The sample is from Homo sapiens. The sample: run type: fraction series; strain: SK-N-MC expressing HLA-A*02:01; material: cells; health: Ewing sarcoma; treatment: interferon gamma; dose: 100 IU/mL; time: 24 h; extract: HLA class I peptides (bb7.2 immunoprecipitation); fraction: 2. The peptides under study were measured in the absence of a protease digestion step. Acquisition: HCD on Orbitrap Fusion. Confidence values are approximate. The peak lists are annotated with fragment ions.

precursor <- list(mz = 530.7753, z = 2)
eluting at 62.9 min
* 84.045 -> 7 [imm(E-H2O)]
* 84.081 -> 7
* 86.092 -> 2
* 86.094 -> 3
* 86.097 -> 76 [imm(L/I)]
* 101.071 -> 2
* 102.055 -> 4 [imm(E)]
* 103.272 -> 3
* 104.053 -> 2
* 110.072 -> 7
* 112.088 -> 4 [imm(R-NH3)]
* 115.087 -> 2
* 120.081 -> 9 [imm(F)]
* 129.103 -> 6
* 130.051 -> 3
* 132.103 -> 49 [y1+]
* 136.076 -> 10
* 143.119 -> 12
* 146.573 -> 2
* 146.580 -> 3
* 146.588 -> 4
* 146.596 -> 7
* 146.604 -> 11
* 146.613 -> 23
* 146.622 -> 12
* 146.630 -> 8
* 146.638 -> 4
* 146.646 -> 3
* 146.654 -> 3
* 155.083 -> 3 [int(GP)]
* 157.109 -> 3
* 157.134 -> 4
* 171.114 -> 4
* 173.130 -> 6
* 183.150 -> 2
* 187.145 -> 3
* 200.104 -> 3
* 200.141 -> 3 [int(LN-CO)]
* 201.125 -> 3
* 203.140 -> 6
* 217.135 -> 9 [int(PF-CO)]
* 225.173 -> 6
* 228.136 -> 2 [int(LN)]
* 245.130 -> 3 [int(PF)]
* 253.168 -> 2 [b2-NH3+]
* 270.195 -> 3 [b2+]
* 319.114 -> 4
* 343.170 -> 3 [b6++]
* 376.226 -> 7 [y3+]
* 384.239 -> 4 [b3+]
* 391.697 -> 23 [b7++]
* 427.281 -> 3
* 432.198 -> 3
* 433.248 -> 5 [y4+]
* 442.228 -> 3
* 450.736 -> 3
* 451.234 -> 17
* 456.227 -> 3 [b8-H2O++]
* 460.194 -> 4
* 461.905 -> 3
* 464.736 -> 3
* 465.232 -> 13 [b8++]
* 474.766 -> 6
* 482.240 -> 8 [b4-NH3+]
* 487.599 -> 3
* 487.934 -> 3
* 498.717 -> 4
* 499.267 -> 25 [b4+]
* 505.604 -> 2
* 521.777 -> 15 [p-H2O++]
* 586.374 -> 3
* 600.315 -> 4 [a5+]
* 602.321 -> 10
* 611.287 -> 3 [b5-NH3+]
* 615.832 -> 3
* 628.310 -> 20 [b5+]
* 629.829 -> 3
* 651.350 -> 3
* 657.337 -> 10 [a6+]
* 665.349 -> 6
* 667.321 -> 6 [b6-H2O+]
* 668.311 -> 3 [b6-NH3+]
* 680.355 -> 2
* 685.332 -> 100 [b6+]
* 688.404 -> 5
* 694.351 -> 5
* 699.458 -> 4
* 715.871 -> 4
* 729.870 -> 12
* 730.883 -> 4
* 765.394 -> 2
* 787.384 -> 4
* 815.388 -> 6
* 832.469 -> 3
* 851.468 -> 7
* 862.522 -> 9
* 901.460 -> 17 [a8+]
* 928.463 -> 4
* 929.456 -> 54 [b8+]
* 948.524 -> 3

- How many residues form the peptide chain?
  Its length is 9 residues.

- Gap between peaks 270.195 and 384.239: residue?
  The gap comes to 114.044. The residue that fits is asparagine (N), residue mass 114.043.

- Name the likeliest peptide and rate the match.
  RLNDEGPFL [confident, 99%]

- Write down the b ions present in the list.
  b2, b3, b4, b5, b6, b7 and b8.

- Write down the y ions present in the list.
  y1, y3 and y4.